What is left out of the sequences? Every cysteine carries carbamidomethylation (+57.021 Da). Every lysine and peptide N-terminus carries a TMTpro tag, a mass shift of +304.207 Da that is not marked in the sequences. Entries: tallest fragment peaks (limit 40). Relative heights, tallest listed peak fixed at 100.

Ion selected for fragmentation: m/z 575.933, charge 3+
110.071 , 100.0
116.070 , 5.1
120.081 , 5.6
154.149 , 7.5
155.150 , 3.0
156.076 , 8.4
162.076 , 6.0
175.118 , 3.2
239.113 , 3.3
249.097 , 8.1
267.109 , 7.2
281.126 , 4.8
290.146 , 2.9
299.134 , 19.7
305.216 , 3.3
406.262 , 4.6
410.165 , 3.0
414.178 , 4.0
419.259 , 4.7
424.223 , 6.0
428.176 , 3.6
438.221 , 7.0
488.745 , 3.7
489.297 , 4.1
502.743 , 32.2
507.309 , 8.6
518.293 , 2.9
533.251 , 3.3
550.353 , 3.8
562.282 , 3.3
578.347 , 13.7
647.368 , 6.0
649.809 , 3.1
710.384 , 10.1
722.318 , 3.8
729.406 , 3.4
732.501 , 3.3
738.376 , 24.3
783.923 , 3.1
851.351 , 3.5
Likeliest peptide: TPGAGESSEDNSDR [60%]; or anything else [40%]
Ions assigned: 406.26 b1; 305.22 tag ion; 175.12 y1; 290.15 y2

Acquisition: Source species: Homo sapiens. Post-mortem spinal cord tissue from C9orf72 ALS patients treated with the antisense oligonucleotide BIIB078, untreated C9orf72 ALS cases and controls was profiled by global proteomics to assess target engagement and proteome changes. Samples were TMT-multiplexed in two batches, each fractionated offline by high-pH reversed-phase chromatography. Recorded for this sample: run type: fraction series; material: spinal cord tissue; extract: high-pH reversed-phase peptide fraction; fraction: 54. Protease for the digest: trypsin. Spectra were recorded on Orbitrap Astral using HCD fragmentation.